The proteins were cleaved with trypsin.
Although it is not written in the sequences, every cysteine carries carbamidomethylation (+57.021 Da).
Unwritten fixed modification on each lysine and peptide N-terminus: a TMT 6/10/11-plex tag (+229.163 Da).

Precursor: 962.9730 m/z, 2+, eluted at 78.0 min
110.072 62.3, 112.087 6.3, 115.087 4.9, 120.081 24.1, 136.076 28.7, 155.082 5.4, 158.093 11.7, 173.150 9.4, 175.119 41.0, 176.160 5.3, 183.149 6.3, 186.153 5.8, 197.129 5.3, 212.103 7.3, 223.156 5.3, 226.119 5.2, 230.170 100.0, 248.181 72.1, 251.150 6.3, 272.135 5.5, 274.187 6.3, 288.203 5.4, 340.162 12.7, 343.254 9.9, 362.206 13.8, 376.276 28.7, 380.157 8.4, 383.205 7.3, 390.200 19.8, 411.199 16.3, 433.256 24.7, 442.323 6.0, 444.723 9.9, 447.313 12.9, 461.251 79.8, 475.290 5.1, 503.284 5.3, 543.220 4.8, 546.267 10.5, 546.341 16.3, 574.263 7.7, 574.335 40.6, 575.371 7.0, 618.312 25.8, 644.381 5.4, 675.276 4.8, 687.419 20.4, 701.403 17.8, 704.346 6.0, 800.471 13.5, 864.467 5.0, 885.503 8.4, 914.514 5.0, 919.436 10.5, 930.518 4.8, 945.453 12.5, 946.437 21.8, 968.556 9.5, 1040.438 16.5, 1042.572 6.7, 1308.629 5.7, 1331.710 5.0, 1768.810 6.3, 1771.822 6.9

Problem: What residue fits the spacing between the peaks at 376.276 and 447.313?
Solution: A gap of 71.037 fits alanine (A), residue mass 71.037.

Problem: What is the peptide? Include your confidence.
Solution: CIDFCDYFQAK
Probability correct: 99%

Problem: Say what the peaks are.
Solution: 120.081: immonium F, 136.076: immonium Y, 230.170: cleaved tag, 362.206: a1, 376.276: y1, 390.200: b1, 447.313: y2, 475.290: a2, 503.284: b2, 575.371: y3, 618.312: b3, 885.503: y5, 1040.438: b6

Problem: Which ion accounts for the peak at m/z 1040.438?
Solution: Ion: b6. m/z: 1040.438. Corresponds to the first 6 residues (CIDFCD), charge 1+.